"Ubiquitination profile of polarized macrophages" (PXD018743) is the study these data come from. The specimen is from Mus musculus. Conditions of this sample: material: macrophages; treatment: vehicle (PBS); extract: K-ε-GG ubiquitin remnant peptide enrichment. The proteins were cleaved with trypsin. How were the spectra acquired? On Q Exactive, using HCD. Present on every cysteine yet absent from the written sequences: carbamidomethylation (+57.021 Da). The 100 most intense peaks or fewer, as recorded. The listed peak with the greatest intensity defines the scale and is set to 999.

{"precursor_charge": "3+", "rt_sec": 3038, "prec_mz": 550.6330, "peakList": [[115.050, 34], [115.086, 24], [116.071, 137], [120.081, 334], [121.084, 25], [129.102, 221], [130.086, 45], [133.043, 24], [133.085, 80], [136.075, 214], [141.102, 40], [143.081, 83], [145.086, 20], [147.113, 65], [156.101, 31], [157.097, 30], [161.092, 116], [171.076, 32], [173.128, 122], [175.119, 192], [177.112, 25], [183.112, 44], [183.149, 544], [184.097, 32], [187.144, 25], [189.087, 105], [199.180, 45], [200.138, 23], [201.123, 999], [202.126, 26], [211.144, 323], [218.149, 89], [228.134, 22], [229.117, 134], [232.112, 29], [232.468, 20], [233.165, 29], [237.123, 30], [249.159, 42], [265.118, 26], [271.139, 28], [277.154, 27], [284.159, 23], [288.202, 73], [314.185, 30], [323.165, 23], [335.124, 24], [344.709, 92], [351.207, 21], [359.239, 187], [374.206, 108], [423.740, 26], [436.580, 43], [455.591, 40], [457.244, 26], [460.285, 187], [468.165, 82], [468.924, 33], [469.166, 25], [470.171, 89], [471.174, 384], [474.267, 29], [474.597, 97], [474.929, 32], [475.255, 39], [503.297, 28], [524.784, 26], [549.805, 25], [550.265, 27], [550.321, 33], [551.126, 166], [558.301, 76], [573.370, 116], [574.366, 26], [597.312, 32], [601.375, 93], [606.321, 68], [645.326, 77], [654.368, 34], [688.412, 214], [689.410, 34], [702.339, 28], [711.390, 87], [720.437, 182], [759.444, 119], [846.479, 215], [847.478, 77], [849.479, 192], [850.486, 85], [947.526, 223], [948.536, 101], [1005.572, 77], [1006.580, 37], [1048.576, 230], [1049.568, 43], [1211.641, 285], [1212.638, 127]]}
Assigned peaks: 175.12 [y1 +R], 288.20 [y2 +I], 359.24 [y3 +A], 601.38 [y4 +K[GG]], 688.41 [y5 +S], 344.71 [y5²⁺], 759.44 [y6 +A], 846.48 [y7 +S], 423.74 [y7²⁺], 947.53 [y8 +T], 474.27 [y8²⁺], 1048.58 [y9 +T], 524.78 [y9²⁺], 1211.64 [y10 +Y], 606.32 [y10²⁺], 711.39 [y12²⁺ +PI], 474.60 [y12³⁺], 229.12 [b2 +DL], 597.31 [y10-H2O²⁺], 201.12 [a2], 161.09 [internal TS-CO], 171.08 [internal TS-H2O], 183.15 [internal LP-CO], 189.09 [internal TS], 211.14 [internal LP], 237.12 [internal YT-CO], 249.16 [internal IY-CO], 265.12 [internal YT], 277.15 [internal IY], 374.21 [internal PIY], 475.26 [internal PIYT], 136.08 [Imm-Y], 202.13 [a2 M+1], 474.93 [y12³⁺ M+1], 689.41 [y5 M+1], 847.48 [y7 M+1], 948.54 [y8 M+1], 1212.64 [y10 M+1]
Candidate peptides:
- DLPIYTTSASK[GG]AIR: 99%
PTMs: a diglycine remnant of ubiquitin on K11
Intensity explained: 57%
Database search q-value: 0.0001
Protein match: Palmitoyltransferase ZDHHC20 (Zdhhc20, Q5Y5T1)
Protein positions: 113-126
Species: Mus musculus
Neutral mass: 1648.877 Da